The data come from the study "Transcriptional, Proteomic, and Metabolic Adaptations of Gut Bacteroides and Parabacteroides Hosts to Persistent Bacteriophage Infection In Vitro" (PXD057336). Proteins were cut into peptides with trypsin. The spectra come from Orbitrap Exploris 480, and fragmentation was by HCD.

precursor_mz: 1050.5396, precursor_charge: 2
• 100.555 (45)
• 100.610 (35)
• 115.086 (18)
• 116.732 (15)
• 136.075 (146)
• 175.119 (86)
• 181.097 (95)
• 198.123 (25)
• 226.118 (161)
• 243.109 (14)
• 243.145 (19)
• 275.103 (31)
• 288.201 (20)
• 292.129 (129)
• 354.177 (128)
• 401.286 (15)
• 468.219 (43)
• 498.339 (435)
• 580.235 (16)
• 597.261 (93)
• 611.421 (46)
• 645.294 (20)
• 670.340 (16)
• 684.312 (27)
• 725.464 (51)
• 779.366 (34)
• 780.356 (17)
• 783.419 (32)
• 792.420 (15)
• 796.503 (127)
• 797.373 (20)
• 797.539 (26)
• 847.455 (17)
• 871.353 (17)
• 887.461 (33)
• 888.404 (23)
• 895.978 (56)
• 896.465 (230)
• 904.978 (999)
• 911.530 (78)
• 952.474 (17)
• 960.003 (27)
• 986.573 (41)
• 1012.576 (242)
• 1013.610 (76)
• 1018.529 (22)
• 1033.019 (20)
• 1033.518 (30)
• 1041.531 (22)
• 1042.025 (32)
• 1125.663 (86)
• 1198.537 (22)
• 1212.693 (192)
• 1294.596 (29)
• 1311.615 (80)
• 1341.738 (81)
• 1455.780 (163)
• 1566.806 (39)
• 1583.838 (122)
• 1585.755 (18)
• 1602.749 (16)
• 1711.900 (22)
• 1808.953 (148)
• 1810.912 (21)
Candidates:
#1 YQPQQNESITDANIPLIR 0.99
Theoretical neutral mass: 2099.0647 Da | Mass error: -0.0 ppm | Backbone bonds with an ion: 16 of 17 | Measured neutral mass: 2099.065 Da | Residues whose order the peaks leave open: Y1-Q2
Peak labels: immonium Y 136.075, y1 175.119, int. QP-28 198.123, int. QP 226.118, int. QN 243.109, b2-17 275.103, y2 288.201, b2 292.129, int. QPQ 354.177, y3 401.286, int. PQQN 468.219, y4 498.339, int. PQQNE 597.261, y5 611.421, b5 645.294, y6 725.464, y14-18^2 783.419, y14^2 792.420, y7 796.503, b7-17 871.353, y16-18^2 895.978, y16-17^2 896.465, y16^2 904.978, y8 911.530, y17-18^2 960.003, y9 1012.576, parent-18^2 1041.531, parent-17^2 1042.025, y10 1125.663, y11 1212.693, y12 1341.738, y13 1455.780, y14-17 1566.806, y14 1583.838, b14 1602.749, y15 1711.900, y16 1808.953